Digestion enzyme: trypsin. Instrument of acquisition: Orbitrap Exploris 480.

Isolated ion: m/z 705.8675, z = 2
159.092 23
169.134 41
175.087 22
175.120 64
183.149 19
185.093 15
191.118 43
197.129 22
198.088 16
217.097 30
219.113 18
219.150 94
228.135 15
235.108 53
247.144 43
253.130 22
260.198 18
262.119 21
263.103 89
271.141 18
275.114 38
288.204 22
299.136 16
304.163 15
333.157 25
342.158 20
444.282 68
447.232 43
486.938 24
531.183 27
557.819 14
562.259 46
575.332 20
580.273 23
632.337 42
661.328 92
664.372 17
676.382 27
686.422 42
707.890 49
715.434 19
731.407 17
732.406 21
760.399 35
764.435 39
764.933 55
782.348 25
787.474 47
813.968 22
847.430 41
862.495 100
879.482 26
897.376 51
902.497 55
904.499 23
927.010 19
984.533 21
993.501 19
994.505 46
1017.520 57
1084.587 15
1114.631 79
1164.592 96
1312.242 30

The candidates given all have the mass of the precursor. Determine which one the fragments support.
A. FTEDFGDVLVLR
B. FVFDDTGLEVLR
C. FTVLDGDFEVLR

Which one? B, FVFDDTGLEVLR.

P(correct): 99%
Labelled peaks: y1 at 175.120 | a2 at 219.150 | b2 at 247.144 | y2 at 288.204 | y11^2 at 632.337 | y6 at 686.422 | y7 at 787.474 | y8 at 902.497 | y9 at 1017.520 | y10 at 1164.592